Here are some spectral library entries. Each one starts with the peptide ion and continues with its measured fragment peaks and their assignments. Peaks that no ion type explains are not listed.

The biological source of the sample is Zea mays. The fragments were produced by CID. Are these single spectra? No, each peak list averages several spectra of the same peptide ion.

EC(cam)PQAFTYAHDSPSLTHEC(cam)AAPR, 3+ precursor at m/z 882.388
876.706 / 100 = precursor-NH3^3
786.021 / 97 = y21^3
1178.528 / 52 = y21^2
876.371 / 46 = precursor-H2O^3
663.305 / 27 = y12^2
957.424 / 26 = y17^2 iso1
290.076 / 22 = b2
956.921 / 20 = y17^2
1065.977 / 17 = y19^2
586.218 / 15 = b5
733.285 / 15 = b6
839.360 / 13 = y22^3
1030.454 / 12 = y18^2
789.352 / 10 = y14^2
708.319 / 10 = internal PQAFTY
824.867 / 8 = y15^2
703.308 / 8 = y6
906.391 / 7 = y16^2
941.411 / 6 = y8
515.182 / 6 = b4
1054.492 / 4 = y9
997.393 / 3 = b8
1068.435 / 3 = b9
527.751 / 3 = y9^2
1325.611 / 2 = y12
Confidence in the match: high

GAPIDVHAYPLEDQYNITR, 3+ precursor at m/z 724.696
681.999 / 100 = y17^3
666.346 / 58 = y5
909.430 / 46 = y7
624.805 / 44 = y10^2
1022.496 / 40 = y17^2
1038.473 / 32 = y8
503.286 / 31 = y4
924.444 / 30 = b9
794.403 / 22 = y6
690.330 / 14 = b13^2 iso1
689.826 / 14 = b13^2
917.431 / 12 = y15^2
973.971 / 11 = y16^2
511.250 / 11 = b10^2
616.294 / 10 = y10-NH3^2
761.381 / 9 = b8
892.404 / 9 = b16^2
1248.601 / 8 = y10
1135.577 / 8 = b11 iso1
562.290 / 8 = internal PIDVH
777.380 / 7 = y6-NH3
753.857 / 7 = b14^2
1134.577 / 7 = b11
Confidence in the match: high